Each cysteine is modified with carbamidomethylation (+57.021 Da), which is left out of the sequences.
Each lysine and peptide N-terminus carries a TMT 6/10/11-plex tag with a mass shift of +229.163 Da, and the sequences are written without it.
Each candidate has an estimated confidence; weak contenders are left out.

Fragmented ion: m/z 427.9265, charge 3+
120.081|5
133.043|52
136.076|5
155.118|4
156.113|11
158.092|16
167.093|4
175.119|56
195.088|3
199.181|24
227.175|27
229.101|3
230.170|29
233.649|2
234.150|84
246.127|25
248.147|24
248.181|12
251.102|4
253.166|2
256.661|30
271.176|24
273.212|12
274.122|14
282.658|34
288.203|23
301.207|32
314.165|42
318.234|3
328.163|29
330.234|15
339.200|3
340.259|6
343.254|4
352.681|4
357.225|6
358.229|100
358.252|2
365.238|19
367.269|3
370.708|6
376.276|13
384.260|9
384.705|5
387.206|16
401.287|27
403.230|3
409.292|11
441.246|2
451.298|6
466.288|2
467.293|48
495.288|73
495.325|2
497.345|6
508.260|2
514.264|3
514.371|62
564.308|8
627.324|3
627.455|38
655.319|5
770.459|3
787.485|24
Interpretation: AGHCLLLLR (99%)
PTMs: only the fixed ones
Molecular formula: C54[13C]4H101N16[15N]O13S
Monoisotopic mass: 1280.7590 Da
Bonds covered: 8 of 8
Protein match: Uncharacterized protein CXorf38 (CXorf38, Q8TB03)
Measured neutral mass: 1280.758 Da
Order not shown by the fragments: none
Peak assignments:
ion	m/z
y1 +R	175.119
y2 +L	288.203
y3 +L	401.287
y4 +L	514.371
y5 +L	627.455
y6 +C	787.485
b1 +A	301.207
b2 +G	358.229
b3 +H	495.288
b3++	248.147
b4 +C	655.319
b4++	328.163
b5++ +L	384.705
b6++ +L	441.246
y1-NH3	158.092
y2-NH3	271.176
y3-NH3	384.260
y4-NH3	497.345
y6-NH3	770.459
a1	273.212
a2	330.234
a3	467.293
a4	627.324
internal GH-CO	167.093
internal GH	195.088
internal LL-CO	199.181
internal LL	227.175
internal CL-CO	246.127
internal CL	274.122
internal LLL	340.259
internal CLL	387.206
Imm-C(cam)	133.043
cleaved tag	230.170

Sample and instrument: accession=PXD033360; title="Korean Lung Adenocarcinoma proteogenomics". Sampled organism(s): Homo sapiens. Sample conditions: material: lung tissue; clinical group: never-smoker lung adenocarcinoma without EGFR or ALK alteration; extract: tryptic peptides, high-pH reversed-phase fraction, global proteome; fraction: 17. Peptides were generated by digestion with trypsin. Instrument: Q Exactive; fragmentation: HCD.